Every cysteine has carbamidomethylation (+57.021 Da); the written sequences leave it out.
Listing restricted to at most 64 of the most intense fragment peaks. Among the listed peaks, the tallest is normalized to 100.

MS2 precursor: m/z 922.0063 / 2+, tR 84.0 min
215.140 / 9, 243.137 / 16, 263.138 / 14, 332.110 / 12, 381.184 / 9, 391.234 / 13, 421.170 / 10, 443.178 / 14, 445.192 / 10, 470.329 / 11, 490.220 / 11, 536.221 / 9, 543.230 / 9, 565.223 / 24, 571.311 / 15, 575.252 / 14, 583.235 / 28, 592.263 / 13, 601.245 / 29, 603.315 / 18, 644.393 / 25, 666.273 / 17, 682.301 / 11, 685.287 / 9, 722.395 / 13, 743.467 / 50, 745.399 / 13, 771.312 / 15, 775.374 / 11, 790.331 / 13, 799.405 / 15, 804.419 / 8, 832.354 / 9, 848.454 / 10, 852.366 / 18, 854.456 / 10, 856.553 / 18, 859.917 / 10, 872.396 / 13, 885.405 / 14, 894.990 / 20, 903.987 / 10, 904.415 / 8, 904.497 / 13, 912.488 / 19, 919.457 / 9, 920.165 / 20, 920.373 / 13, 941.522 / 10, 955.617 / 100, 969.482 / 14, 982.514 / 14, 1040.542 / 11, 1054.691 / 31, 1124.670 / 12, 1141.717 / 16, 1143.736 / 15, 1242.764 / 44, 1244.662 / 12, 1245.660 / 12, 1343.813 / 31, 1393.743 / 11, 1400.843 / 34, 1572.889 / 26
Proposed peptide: [Acetyl]-EVGDGTTSVVIVAAELLK, 90%
Mods: acetylation on the N-terminus
Theoretical neutral mass: 1841.9986 Da
Cleavages seen: 10 of 17
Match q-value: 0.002
Order not shown by the fragments: E1-V2, G3-D4, A13-K18
Matched peaks:
215.140 / 9 ?, 243.137 / 16 a(2), 263.138 / 14 ?, 332.110 / 12 ?, 381.184 / 9 ?, 391.234 / 13 ?, 421.170 / 10 ?, 443.178 / 14 b(4), 445.192 / 10 ?, 470.329 / 11 ?, 490.220 / 11 ?, 536.221 / 9 ?, 543.230 / 9 ?, 565.223 / 24 ?, 571.311 / 15 ?, 575.252 / 14 ?, 583.235 / 28 b(6)-H2O, 592.263 / 13 ?, 601.245 / 29 b(6), 603.315 / 18 ?, 644.393 / 25 y(6), 666.273 / 17 ?, 682.301 / 11 ?, 685.287 / 9 ?, 722.395 / 13 ?, 743.467 / 50 y(7), 745.399 / 13 ?, 771.312 / 15 b(8)-H2O, 775.374 / 11 ?, 790.331 / 13 ?, 799.405 / 15 ?, 804.419 / 8 ?, 832.354 / 9 ?, 848.454 / 10 ?, 852.366 / 18 ?, 854.456 / 10 ?, 856.553 / 18 y(8), 859.917 / 10 ?, 872.396 / 13 ?, 885.405 / 14 ?, 894.990 / 20 ?, 903.987 / 10 ?, 904.415 / 8 ?, 904.497 / 13 ?, 912.488 / 19 ?, 919.457 / 9 ?, 920.165 / 20 ?, 920.373 / 13 ?, 941.522 / 10 ?, 955.617 / 100 y(9), 969.482 / 14 ?, 982.514 / 14 ?, 1040.542 / 11 ?, 1054.691 / 31 y(10), 1124.670 / 12 ?, 1141.717 / 16 y(11), 1143.736 / 15 ?, 1242.764 / 44 y(12), 1244.662 / 12 ?, 1245.660 / 12 ?, 1343.813 / 31 y(13), 1393.743 / 11 ?, 1400.843 / 34 y(14), 1572.889 / 26 y(16)

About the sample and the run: In terms of species, the sample is from Arabidopsis thaliana. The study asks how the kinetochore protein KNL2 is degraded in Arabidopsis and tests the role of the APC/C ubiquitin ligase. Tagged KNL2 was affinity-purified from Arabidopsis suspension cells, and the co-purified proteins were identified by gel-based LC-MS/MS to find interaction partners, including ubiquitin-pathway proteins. Sample details: extract: IgG bead affinity purification, in-gel tryptic digest. The enzyme used for digestion was trypsin. Analysis was carried out on maXis.